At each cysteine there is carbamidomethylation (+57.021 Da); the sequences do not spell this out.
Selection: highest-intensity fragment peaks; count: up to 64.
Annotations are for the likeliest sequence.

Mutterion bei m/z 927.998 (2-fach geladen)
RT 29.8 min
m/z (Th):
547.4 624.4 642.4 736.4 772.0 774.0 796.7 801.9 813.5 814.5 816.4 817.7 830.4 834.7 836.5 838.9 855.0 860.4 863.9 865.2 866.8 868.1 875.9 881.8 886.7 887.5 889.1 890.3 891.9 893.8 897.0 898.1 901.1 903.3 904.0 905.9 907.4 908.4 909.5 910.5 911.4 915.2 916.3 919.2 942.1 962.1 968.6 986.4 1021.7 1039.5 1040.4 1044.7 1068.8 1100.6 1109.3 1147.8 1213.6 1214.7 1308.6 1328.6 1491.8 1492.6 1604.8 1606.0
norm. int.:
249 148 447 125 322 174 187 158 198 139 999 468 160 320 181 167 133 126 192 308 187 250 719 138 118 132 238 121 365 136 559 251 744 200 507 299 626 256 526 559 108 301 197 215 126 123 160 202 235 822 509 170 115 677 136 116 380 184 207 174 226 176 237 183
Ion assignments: y4 at 547.4, y7 +PGD at 816.4, y9 +GI at 986.4, y11 +GG at 1100.6, y12 +I at 1213.6, y13 +D at 1328.6, y14 +Y at 1491.8, y15 +I at 1604.8, b5 at 642.4, b10 at 1039.5, b13 +PGD at 1308.6, y9-H2O at 968.6, b5-H2O at 624.4, b10-H2O at 1021.7, precursor-H2O(2+) at 919.2, b10+i at 1040.4, y12+i at 1214.7, y15+i at 1606.0
Leading candidate: HLIYDIGGGIPGDRPFK
Confidence in the match: high
Other contenders: nothing close
Molecular formula: C86H131N23O23
Monoisotopic mass: 1853.9788 Da
Intensity explained: 35%
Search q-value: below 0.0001
Order taken from the database: H1-L2, G9-I10, P11-D13, R14-K17

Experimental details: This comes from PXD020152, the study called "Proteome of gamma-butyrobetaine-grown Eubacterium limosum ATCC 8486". Taxonomy: Eubacterium limosum. Digestion protease: trypsin. Recorded on Orbitrap Fusion. Fragment tolerance: 0.5 m/z.